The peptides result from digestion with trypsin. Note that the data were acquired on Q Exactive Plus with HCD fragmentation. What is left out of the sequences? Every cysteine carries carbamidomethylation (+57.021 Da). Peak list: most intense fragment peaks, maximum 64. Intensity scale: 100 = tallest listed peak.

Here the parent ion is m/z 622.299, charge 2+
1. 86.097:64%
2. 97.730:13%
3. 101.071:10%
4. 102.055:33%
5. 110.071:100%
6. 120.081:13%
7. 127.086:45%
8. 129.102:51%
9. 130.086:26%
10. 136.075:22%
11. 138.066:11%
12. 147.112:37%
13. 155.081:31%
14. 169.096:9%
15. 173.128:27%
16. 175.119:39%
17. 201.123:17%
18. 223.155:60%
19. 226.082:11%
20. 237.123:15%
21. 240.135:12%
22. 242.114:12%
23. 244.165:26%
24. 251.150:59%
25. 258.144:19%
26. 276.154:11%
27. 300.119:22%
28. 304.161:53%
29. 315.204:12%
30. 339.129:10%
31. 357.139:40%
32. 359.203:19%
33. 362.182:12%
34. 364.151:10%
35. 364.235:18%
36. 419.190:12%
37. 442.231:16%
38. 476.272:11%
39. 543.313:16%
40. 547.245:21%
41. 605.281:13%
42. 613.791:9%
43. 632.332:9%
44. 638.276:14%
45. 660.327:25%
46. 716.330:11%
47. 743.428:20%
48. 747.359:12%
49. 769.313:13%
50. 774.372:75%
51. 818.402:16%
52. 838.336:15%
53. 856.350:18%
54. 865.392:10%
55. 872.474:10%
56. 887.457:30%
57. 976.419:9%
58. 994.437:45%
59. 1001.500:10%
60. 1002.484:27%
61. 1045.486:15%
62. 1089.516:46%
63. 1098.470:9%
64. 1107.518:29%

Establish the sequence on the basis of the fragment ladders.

A precursor at m/z 622.299 with charge 2+ means a neutral mass of 1242.583 Da.

y ladder as read from the C-terminus, with water plus a proton (19.018) as the base:
y1 175.119: +156.101 = R
y2 304.161: +129.042 = E
y3 419.190: +115.029 = D
y4 547.245: +128.055 = Q
y5 660.327: +113.082 = L/I
y6 774.372: +114.045 = N
y7 887.457: +113.085 = L/I
y8 1002.484: +115.027 = D
y9 1089.516: +87.032 = S
MH+ exceeds the last y ion by 154.07, corresponding to a mass that would fit G + P

b series, read from the N-terminus, beginning at a proton (1.007):
b2 155.081: +154.074 = a mass that would fit G + P
b3 242.114: +87.033 = S
b4 357.139: +115.025 = D

These singly charged ions give only part of the sequence: <gap 154.074>SDLNLQDER. I and L are not distinguished.

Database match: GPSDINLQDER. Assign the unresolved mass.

Gap 154.074 -> GP (154.074)
Calculated mass 1242.584 Da; observed 1242.583 Da.

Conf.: 0.99
Peak identities: immonium L/I at 86.097, immonium Q at 101.071, immonium E at 102.055, a2 at 127.086, b2 at 155.081, y1 at 175.119, b3 at 242.114, int(PSD) at 300.119, y2 at 304.161, b4-H2O at 339.129, b4 at 357.139, y3 at 419.190, y4 at 547.245, precursor-NH3 2+ at 613.791, y5 at 660.327, y6 at 774.372, y7 at 887.457, y8 at 1002.484, y9 at 1089.516